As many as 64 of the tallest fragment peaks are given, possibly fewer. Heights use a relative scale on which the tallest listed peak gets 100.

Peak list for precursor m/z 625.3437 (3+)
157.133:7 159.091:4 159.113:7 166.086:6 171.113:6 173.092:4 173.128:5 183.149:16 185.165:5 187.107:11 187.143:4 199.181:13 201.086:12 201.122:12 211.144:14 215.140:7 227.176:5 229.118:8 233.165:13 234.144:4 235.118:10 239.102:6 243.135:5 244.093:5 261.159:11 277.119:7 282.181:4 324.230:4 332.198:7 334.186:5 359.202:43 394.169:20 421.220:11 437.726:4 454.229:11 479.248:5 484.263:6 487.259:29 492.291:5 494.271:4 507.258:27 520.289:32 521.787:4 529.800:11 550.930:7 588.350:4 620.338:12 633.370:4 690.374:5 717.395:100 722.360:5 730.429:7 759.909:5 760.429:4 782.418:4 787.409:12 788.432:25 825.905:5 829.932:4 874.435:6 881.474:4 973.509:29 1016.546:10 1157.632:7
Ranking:
#1 VSPHVPLQDLAPIIC(cam)SK (prob. 99%)
PTMs: carbamidomethylation on C15; Chemical formula: C84H140N22O24S; Explained intensity: 70%; Cleavages seen: 12 of 16; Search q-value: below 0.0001; Order taken from the database: V1-S2, P3-H4, P6-L7, S16-K17
Marked peaks:
| m/z | ion |
|---|---|
| 159.113 | a2 |
| 183.149 | internal PL-CO |
| 187.107 | b2 |
| 199.181 | internal II-CO |
| 201.122 | internal DL-CO |
| 211.144 | internal PL |
| 227.176 | internal II |
| 229.118 | internal DL |
| 234.144 | y2 |
| 235.118 | internal PH |
| 244.093 | internal QD |
| 282.181 | internal LAP |
| 324.230 | internal PII |
| 334.186 | internal PHV |
| 359.202 | y6++ |
| 394.169 | y3 |
| 421.220 | b4 |
| 454.229 | internal PLQD |
| 487.259 | b9++ |
| 492.291 | a5 |
| 507.258 | y4 |
| 520.289 | b5 |
| 620.338 | y5 |
| 717.395 | y6 |
| 730.429 | b7 |
| 788.432 | y7 |
| 973.509 | b9 |
| 1016.546 | y9 |
| 1157.632 | b11 |

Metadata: Material from Cricetulus griseus was analysed. Experimental condition: strain: CHO-K1 (monoclonal antibody producing); material: cells; medium: SFM-II; treatment: 37 °C (no shift). Proteolysis: trypsin. Tandem mass spectra were obtained on Orbitrap Eclipse by means of HCD fragmentation.